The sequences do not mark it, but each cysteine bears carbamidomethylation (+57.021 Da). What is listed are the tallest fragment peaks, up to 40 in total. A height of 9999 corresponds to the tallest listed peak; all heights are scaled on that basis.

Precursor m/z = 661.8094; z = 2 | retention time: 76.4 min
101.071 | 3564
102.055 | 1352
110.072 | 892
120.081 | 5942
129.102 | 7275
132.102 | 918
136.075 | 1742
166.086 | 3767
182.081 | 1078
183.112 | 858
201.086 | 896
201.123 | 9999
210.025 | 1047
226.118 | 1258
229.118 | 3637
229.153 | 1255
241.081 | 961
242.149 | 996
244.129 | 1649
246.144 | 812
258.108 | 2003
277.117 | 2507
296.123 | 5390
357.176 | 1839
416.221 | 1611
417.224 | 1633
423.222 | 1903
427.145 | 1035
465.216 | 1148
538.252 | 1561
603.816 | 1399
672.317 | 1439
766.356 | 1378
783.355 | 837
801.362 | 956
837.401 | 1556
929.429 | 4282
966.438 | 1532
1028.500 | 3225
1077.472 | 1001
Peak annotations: a2 (201.123); F immonium (120.081); y1 (166.086); b2 (229.118); Q immonium (101.071); y2-H2O (277.117); int(QE) (258.108); y3 (423.222); b3 (357.176); int(DK) (244.129); y4 (538.252); y7 (837.401); y8 (966.438); y6 (766.356); E immonium (102.055); y9-NH3 (1077.472); int(LQ) (242.149); int(EA) (201.086)
Candidate: DLQEADLDKEF (0.99)
Mods: none | Chemical formula: C57H87N13O23 | Calculated monoisotopic mass: 1321.6038 Da | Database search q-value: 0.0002 | Protein match: 2-oxoglutarate dehydrogenase-like, mitochondrial (OGDHL, Q9ULD0) | Species: Homo sapiens | Observed mass: 1321.604 Da

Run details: Sample origin: Homo sapiens. Sample details: material: prefrontal cortex, sarkosyl-insoluble filament extract; clinical group: FTLD-TDP type C; extract: sarkosyl-insoluble, chymotrypsin digest; fraction: 1. The peptides result from digestion with chymotrypsin. Instrument and fragmentation method: Q Exactive Plus, HCD.